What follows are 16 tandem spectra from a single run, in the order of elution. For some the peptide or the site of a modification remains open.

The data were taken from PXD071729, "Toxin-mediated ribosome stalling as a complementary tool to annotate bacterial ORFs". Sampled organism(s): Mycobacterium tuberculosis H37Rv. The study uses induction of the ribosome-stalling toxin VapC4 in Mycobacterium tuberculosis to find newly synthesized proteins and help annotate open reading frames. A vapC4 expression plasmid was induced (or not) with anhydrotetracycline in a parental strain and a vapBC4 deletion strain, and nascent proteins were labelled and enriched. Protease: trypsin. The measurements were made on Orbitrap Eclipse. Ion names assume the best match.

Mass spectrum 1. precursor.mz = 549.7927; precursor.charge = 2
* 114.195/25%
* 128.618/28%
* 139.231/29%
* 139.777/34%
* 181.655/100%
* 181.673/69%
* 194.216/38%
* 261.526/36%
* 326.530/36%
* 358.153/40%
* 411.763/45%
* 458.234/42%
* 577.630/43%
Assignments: 458.234: y4
Ranked matches:
* GRVRGDPADR | 60%

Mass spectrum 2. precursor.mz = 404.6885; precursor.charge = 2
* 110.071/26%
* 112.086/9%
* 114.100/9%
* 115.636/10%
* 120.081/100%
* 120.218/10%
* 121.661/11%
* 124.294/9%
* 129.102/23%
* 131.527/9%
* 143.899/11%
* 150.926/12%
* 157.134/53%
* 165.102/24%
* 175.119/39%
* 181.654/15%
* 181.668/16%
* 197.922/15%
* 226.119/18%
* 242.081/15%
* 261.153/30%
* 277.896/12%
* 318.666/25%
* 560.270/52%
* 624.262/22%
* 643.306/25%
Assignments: -
Ranked matches: unidentified

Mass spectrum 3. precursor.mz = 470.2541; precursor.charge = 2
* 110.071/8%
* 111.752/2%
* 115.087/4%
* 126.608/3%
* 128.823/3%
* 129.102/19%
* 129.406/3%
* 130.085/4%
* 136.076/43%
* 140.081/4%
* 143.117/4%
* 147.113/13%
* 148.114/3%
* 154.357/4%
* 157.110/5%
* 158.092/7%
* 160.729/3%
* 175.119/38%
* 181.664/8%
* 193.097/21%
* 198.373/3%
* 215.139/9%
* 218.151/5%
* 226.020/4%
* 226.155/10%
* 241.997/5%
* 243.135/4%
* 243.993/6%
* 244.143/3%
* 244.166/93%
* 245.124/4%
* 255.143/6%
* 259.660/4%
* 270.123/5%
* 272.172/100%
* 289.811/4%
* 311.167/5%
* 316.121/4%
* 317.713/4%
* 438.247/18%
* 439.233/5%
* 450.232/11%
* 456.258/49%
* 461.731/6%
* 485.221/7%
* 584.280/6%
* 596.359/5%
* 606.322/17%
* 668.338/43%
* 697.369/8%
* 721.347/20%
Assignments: 272.172: y2, 456.258: b4, 668.338: b6, 175.119: y1, 438.247: b4-H2O, 158.092: y1-NH3, 255.143: y2-NH3, 439.233: b4-NH3, 157.110: y1-H2O
Ranked matches:
* RAIDPDPR | 50%

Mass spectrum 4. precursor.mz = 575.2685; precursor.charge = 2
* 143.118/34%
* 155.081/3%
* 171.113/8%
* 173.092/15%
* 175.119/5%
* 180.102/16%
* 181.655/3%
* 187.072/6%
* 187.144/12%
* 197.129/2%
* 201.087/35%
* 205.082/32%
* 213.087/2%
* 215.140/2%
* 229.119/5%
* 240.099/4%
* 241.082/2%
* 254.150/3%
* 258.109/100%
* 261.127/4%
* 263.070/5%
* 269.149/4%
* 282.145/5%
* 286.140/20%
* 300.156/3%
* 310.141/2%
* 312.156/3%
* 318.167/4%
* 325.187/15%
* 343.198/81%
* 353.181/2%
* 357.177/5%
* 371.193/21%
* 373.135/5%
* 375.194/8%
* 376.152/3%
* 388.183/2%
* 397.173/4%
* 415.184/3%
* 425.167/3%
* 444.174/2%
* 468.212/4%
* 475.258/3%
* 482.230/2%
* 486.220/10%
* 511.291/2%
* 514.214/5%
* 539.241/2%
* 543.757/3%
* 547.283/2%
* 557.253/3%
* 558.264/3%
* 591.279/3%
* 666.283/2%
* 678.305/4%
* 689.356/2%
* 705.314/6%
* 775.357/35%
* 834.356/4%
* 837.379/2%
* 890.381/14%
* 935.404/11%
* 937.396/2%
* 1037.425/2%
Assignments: -
Ranked matches: unknown
A peptide near this m/z would explain some peaks: IM[+15.9949]DPSTDAER/2 at m/z 575.76, with 175.119: y1, 261.127: b2, 376.152: b3, 678.305: y6, 775.357: y7, 890.381: y8, 1037.425: y9

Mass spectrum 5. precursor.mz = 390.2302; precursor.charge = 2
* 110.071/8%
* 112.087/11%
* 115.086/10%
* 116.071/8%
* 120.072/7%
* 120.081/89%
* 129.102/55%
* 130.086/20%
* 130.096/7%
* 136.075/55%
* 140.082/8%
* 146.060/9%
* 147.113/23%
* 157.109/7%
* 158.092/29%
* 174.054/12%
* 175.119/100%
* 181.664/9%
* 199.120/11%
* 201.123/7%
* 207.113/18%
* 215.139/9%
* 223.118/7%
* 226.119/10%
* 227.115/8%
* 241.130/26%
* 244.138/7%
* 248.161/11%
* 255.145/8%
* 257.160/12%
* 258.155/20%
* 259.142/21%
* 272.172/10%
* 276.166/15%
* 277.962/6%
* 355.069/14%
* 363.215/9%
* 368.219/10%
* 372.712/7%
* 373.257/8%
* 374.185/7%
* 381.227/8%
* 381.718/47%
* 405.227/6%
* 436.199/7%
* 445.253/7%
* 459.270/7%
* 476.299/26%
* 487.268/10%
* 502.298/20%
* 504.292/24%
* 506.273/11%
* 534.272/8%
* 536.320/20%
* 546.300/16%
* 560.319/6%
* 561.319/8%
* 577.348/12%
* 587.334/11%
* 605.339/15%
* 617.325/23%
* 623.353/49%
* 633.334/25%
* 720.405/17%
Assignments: -
Ranked matches: no peptide assigned

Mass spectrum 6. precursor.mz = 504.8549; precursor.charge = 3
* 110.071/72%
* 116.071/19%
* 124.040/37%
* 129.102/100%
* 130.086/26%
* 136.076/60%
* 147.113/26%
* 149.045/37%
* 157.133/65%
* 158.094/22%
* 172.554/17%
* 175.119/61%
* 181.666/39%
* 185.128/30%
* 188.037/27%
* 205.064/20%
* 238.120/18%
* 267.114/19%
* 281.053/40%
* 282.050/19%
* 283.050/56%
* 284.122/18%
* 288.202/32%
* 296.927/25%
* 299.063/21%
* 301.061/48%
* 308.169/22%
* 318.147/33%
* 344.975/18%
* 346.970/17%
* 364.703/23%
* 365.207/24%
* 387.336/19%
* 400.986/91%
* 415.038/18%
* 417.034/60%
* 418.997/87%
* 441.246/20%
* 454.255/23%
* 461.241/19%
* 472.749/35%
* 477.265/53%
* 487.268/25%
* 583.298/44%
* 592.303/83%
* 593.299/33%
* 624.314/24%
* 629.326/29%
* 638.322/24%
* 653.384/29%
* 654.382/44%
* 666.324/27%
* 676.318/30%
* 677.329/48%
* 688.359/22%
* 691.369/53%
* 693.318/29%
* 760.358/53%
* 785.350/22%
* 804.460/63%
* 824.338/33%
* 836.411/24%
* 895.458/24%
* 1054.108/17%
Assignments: -
Ranked matches: none found

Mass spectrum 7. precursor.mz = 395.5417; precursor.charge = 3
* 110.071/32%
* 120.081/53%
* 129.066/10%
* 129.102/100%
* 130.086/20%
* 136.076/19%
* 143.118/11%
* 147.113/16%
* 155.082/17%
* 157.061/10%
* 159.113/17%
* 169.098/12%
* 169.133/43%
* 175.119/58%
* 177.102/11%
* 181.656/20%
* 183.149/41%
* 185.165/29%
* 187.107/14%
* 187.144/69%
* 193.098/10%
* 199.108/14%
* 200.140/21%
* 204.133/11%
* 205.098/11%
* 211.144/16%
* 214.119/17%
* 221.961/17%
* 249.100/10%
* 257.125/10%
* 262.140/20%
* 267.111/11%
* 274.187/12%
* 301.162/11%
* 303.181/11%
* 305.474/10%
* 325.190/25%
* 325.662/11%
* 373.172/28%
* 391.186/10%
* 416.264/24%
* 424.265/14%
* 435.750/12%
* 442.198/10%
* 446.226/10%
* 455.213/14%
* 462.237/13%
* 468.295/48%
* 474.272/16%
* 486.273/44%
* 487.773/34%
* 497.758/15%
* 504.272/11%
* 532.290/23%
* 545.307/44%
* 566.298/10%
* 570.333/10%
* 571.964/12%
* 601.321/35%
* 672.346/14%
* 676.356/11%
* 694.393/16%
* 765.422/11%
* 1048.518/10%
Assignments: -
Ranked matches: no confident match

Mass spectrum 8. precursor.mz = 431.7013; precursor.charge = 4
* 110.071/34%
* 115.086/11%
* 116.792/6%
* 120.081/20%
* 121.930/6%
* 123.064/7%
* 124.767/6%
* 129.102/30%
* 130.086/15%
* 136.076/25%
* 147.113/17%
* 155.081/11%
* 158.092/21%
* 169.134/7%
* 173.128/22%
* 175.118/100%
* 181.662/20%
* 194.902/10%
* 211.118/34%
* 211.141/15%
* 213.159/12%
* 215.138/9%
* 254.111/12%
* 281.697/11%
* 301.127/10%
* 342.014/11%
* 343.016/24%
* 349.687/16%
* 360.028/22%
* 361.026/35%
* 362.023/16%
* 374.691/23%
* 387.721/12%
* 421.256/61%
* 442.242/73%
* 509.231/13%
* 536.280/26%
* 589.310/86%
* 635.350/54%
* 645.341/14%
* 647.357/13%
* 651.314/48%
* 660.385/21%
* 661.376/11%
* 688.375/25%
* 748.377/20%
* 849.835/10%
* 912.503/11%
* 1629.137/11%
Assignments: -
Ranked matches: none found
A peptide near this m/z would explain some peaks: ARVDFVR/2 at m/z 431.75, with 175.118: y1, 421.256: y3, 442.242: b4, 536.280: y4, 589.310: b5, 635.350: y5, 688.375: b6

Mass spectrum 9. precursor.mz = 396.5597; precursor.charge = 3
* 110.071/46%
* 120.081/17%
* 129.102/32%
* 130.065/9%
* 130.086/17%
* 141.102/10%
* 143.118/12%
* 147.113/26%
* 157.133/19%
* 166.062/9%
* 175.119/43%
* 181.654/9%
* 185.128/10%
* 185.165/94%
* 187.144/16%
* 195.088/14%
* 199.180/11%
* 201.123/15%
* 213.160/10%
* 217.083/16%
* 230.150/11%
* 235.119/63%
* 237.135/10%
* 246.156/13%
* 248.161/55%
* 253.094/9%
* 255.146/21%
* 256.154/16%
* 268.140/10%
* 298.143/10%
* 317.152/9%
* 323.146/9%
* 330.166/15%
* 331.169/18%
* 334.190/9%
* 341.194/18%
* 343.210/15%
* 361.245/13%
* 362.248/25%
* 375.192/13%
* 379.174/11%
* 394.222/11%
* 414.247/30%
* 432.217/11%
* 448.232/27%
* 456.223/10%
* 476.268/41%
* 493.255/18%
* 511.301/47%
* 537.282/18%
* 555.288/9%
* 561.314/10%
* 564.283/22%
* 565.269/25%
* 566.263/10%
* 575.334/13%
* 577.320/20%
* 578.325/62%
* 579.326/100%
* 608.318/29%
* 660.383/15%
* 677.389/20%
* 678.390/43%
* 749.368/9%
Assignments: -
Ranked matches: none found

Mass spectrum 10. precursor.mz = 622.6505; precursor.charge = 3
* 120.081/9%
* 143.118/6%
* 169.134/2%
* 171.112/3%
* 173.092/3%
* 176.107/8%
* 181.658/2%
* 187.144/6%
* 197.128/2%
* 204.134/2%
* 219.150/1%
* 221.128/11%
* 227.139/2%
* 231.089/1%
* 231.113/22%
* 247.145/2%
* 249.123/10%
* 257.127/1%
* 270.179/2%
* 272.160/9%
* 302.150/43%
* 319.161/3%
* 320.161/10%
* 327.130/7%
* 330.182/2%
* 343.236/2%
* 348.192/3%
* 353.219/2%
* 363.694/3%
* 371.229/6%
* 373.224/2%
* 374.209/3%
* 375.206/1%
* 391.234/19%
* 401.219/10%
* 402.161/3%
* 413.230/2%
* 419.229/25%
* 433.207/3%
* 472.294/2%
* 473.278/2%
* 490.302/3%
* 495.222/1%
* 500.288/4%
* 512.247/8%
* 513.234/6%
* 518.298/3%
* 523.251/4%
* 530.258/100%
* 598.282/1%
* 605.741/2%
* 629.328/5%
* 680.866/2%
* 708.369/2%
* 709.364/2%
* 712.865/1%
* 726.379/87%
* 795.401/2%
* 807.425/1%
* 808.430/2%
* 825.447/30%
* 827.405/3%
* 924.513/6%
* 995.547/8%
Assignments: -
Ranked matches: unknown
A peptide near this m/z would explain some peaks: FTAVVPVPNDGK/2 at m/z 622.34, with 204.134: y2, 249.123: b2, 319.161: y3, 320.161: b3, 419.229: b4, 433.207: y4, 518.298: b5, 530.258: y5, 629.328: y6, 726.379: y7, 825.447: y8, 924.513: y9, 995.547: y10

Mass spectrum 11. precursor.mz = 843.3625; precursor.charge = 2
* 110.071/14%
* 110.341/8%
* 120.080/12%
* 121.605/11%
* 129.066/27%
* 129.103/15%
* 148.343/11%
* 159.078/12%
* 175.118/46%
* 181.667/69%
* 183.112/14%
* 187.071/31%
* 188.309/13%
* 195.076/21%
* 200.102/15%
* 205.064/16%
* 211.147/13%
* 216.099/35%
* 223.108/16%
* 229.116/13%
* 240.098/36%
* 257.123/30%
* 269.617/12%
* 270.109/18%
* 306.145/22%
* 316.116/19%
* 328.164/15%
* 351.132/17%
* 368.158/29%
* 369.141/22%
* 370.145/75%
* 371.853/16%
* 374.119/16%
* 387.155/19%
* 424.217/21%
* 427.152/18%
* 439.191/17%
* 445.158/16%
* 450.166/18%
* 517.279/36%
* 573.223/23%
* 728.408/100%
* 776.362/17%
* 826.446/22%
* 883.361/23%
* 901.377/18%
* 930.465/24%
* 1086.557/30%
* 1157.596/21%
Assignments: -
Ranked matches: none found

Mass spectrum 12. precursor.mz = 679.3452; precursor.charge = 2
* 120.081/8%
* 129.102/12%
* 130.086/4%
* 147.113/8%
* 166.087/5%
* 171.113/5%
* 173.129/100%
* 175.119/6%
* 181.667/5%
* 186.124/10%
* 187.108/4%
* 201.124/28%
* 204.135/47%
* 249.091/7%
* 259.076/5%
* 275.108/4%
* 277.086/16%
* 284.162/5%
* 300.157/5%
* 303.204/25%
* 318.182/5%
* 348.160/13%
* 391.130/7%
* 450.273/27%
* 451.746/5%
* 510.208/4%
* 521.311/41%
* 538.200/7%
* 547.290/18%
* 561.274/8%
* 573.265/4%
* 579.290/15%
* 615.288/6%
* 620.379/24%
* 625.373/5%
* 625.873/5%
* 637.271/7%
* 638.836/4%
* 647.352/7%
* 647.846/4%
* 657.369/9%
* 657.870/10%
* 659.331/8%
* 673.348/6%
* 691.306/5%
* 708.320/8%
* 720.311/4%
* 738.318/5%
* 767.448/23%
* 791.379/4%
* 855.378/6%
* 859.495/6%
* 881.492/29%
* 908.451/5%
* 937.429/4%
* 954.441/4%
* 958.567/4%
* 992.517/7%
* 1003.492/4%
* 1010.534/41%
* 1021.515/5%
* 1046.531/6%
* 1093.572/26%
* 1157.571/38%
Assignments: -
Ranked matches: no peptide assigned

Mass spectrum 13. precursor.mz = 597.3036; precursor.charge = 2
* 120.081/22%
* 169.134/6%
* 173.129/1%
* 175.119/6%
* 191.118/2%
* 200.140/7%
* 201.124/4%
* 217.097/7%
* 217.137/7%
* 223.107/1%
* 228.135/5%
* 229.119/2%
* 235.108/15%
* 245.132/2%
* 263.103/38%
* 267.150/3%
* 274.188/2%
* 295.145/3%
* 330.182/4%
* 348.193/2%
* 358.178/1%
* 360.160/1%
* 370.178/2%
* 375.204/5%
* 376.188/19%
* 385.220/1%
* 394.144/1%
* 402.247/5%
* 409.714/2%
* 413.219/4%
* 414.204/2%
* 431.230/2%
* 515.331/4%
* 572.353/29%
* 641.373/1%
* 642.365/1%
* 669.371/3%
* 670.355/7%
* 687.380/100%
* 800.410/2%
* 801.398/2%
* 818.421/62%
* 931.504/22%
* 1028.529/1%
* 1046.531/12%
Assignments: 263.103: b2, 120.081: imm. F, 931.504: y8, 235.108: a2, 175.119: y1, 402.247: y3, 515.331: y4, 385.220: y3-NH3
Ranked matches:
* DFGFPDLLNR | 45%

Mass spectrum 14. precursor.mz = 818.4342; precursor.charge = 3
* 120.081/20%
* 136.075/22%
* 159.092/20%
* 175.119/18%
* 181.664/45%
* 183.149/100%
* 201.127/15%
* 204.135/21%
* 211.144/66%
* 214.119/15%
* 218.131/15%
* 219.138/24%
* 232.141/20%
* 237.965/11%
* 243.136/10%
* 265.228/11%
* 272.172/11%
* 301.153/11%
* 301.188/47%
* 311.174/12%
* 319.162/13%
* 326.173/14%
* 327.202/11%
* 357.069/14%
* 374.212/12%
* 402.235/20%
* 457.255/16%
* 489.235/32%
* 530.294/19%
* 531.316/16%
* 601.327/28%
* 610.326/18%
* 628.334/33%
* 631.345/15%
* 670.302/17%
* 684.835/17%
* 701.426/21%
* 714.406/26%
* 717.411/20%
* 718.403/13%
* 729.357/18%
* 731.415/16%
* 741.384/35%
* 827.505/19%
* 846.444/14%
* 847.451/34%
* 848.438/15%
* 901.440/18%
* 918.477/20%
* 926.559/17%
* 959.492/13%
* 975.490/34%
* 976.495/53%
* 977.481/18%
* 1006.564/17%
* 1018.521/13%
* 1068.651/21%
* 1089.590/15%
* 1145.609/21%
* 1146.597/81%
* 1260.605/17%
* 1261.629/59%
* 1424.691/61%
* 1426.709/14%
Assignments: 1146.597: y10, 204.135: y2, 159.092: imm. W, 731.415: y6, 214.119: b3, 319.162: y3, 301.153: y3-H2O, 327.202: b4
Ranked matches:
* AAALGPGQAVLVDSGAGTWLLWDGK | 80%
Probably co-isolated: ADIQTVC[+57.0215]LGQAASAAAVLLAAGTPGK/3 at m/z 818.77, with 301.188: y3, 402.235: y4, 530.294: y6, 628.334: b6, 827.505: y9, 1068.651: y12

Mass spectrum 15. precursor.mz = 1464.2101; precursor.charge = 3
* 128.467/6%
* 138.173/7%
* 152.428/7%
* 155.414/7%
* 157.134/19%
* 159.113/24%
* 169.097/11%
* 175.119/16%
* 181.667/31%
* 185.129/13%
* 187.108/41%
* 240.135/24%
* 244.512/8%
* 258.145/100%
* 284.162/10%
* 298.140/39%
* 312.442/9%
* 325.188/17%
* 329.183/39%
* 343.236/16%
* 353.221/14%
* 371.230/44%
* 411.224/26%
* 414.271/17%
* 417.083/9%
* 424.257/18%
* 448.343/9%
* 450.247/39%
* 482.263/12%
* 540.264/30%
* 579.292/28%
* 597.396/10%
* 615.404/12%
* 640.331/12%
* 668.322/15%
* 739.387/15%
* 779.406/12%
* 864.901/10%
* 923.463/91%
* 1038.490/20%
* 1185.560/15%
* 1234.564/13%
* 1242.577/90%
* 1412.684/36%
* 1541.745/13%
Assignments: -
Ranked matches: unidentified

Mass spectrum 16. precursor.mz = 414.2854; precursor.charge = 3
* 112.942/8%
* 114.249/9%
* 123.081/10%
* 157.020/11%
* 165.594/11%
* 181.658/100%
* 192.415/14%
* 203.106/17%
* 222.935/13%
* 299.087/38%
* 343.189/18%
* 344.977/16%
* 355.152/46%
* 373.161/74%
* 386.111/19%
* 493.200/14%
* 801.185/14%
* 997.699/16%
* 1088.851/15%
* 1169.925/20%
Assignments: -
Ranked matches: not identified